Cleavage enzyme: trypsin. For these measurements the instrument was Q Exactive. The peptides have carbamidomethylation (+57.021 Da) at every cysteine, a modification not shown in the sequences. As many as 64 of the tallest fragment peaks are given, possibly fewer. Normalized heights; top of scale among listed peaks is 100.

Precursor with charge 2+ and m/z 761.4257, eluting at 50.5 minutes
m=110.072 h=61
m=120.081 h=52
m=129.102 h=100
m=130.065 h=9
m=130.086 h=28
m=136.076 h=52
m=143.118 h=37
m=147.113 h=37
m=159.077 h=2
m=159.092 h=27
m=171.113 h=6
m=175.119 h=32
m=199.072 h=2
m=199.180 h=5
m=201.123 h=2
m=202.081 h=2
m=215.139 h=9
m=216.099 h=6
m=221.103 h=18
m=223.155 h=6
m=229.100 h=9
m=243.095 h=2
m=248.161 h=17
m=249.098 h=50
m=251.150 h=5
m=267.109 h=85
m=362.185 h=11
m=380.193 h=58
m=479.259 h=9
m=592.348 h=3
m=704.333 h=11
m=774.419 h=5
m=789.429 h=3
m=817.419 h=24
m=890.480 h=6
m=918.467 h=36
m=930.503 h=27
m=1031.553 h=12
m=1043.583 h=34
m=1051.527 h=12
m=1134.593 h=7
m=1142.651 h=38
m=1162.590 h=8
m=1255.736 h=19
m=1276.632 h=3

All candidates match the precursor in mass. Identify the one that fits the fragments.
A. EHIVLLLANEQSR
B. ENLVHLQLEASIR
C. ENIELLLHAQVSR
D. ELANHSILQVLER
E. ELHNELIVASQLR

(A)
Matched b and y ions per candidate: 11 for A, 1 for B, 1 for C, 1 for D and 3 for E.

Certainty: almost certain, 99%
Labelled peaks: {"H immonium": 110.072, "y1": 175.119, "internal QS": 216.099, "internal HI-CO": 223.155, "b2-H2O": 249.098, "internal HI": 251.150, "b2": 267.109, "b3-H2O": 362.185, "b3": 380.193, "b4": 479.259, "b5": 592.348, "y6": 704.333, "y7": 817.419, "y8": 930.503, "y9": 1043.583, "y10": 1142.651, "y11": 1255.736}